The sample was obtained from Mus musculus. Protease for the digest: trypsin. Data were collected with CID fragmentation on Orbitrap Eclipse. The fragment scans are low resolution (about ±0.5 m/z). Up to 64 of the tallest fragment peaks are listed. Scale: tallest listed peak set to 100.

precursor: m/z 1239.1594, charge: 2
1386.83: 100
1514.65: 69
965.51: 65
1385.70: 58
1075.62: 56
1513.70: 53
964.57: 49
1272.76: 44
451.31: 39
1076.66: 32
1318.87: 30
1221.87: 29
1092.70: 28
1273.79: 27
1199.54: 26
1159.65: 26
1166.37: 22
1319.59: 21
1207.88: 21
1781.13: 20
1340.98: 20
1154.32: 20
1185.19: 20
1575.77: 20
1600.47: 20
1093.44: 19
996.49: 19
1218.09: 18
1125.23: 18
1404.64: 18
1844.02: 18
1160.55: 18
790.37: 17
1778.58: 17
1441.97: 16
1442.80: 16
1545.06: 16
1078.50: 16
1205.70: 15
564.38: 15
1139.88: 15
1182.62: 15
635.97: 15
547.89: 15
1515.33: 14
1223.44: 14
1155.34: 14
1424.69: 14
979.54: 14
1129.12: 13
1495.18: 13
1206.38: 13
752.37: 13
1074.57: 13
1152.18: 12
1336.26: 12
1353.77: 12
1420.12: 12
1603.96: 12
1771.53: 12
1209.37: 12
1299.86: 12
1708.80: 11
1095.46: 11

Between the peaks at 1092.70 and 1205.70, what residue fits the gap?
It works out to 113.00, which fits leucine or isoleucine (L/I) (residue mass 113.08).

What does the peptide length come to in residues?
17 residues.

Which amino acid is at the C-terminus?
Residue: lysine (K).

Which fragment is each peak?
y14²⁺ at 965.51 | b10 at 1385.70 | y7-NH3 at 1075.62 | b11 at 1513.70 | y6 at 964.57 | b9 at 1272.76 | y1 at 451.31 | y7-NH3+i at 1076.66 | y9 at 1318.87 | y7 at 1092.70 | b9+i at 1273.79 | b8 at 1159.65 | b7 at 996.49 | b8+i at 1160.55 | y8 at 1205.70 | y2 at 564.38 | y7-H2O at 1074.57 | b13-NH3 at 1708.80

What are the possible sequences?
- [+304.2071]-GGETSEMYLIQPDTSIK[+304.2071] 99%

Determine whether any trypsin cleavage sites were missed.
There are none.